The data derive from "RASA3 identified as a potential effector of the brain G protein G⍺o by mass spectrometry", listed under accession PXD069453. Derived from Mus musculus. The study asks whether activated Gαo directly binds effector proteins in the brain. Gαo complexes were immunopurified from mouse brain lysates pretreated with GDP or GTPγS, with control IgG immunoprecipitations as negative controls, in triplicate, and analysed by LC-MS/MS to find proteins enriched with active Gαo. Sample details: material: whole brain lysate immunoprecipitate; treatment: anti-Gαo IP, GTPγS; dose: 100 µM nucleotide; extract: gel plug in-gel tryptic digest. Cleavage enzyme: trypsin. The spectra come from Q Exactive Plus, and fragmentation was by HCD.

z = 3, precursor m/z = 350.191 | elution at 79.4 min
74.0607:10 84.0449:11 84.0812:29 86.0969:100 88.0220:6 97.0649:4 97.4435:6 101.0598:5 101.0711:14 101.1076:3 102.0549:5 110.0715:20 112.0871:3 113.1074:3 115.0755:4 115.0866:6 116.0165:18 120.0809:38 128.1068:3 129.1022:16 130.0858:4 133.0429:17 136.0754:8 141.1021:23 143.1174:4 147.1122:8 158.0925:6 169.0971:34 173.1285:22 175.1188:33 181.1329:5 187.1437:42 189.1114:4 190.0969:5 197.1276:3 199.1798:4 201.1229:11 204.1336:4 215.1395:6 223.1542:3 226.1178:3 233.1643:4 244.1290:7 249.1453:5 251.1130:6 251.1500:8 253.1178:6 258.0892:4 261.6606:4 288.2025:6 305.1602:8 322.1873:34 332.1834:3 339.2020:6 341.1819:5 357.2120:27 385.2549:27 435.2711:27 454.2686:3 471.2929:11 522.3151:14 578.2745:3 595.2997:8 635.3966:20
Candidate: KDIPC(+57.02)IFR (very high, 99%)
Mods: carbamidomethylation on C5 | Calculated mass: 1047.5535 Da | Explained intensity: 45% | Cleavages seen: 6 of 7 | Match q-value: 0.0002 | Precursor neutral mass: 1047.551 Da | Order not fixed by the main ion series: K1-D2
Peaks accounted for:
m/z 175.12: y1
m/z 322.19: y2
m/z 435.27: y3
m/z 595.30: y4
m/z 244.13: b2
m/z 357.21: b3
m/z 454.27: b4
m/z 158.09: y1-NH3
m/z 305.16: y2-NH3
m/z 578.27: y4-NH3
m/z 226.12: b2-H2O
m/z 339.20: b3-H2O
m/z 101.11: a1
m/z 84.08: imm. K-NH3
m/z 86.10: imm. L/I
m/z 112.09: imm. R-NH3
m/z 120.08: imm. F
m/z 133.04: imm. C(cam)